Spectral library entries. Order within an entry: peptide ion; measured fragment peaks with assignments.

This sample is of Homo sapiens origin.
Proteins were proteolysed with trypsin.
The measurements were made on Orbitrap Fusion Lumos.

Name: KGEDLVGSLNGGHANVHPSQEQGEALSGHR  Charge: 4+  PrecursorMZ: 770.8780
129.10	28	?
175.12	17	y1
178.28	20	?
229.12	10	DL internal
259.07	27	?
277.09	14	?
315.17	8	b3
330.15	11	?
358.14	11	?
369.20	10	y3
415.18	8	GEDL internal
430.19	18	b4
442.19	11	PSQE internal
456.23	31	y4
525.27	7	b5-H2O
543.28	13	b5
569.32	28	y5
597.78	8	y11-NH3^2
618.31	11	?
618.82	10	?
624.65	9	?
632.82	19	b13^2
640.35	43	y6
642.35	13	b6
660.99	10	?
668.34	11	b14^2
689.83	18	y13-NH3^2
698.33	68	y13^2
710.01	17	?
725.36	19	b15^2
762.62	21	?
766.38	30	parent-H2O^4
766.62	36	parent-NH3^4
766.87	100	parent-NH3^4+i
767.13	72	parent-NH3^4+2i
774.89	29	b16^2
814.39	30	b24^3
826.42	75	y8
829.43	24	?
843.42	43	b17^2
843.92	55	b17^2+i
873.42	11	y16^2
881.90	10	?
882.45	12	b9-NH3
885.11	11	?
887.40	8	?
887.90	15	?
895.41	7	?
908.94	16	y17^2
952.42	10	?
954.48	32	y9
977.97	7	?
985.14	14	?
1001.95	11	?
1034.49	19	y20^2
1064.02	11	b21^2
1083.52	32	y10
1091.51	15	y21^2
1127.57	12	b12
1148.06	9	y22^2
1211.58	19	y11
1220.08	7	y24^2
1220.58	23	?
1395.66	23	y13
Probability correct: 0.99

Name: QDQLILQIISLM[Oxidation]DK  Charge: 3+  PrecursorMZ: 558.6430
147.11	8	y1
148.11	16	?
148.13	22	?
148.13	17	?
148.14	9	?
151.05	7	?
172.80	7	?
178.28	50	?
192.78	7	?
199.18	9	LI-CO internal
201.12	17	IS internal
211.20	7	?
214.15	9	QL-CO internal
225.12	9	?
225.98	9	?
227.18	7	LI internal
236.43	7	?
242.15	35	QL internal
244.09	19	b2
252.16	8	?
277.36	7	?
285.67	8	?
296.20	10	IIS-H2O internal
296.41	8	?
297.77	8	?
310.21	9	?
314.21	10	IIS internal
331.89	7	?
345.18	14	y3-CH4SO
355.13	25	b3-NH3
355.23	16	QLI internal
356.21	12	?
357.18	21	DQL internal
372.15	24	b3
376.15	8	LM[Oxidation]D internal
409.18	23	y3
421.76	7	?
440.21	8	?
467.23	14	b4-H2O
468.21	23	b4-NH3
470.26	9	DQLI internal
485.24	61	b4
522.26	28	y4
545.29	55	y5-CH4SO
570.33	10	a5
580.31	15	b5-H2O
581.29	10	b5-NH3
598.32	58	b5
609.29	100	y5
658.38	38	y6-CH4SO
693.39	10	b6-H2O
711.41	13	b6
722.38	79	y6
726.38	11	?
771.46	18	y7-CH4SO
807.76	9	?
835.46	44	y7
839.46	12	b7
1369.75	9	?
Probability correct: 0.99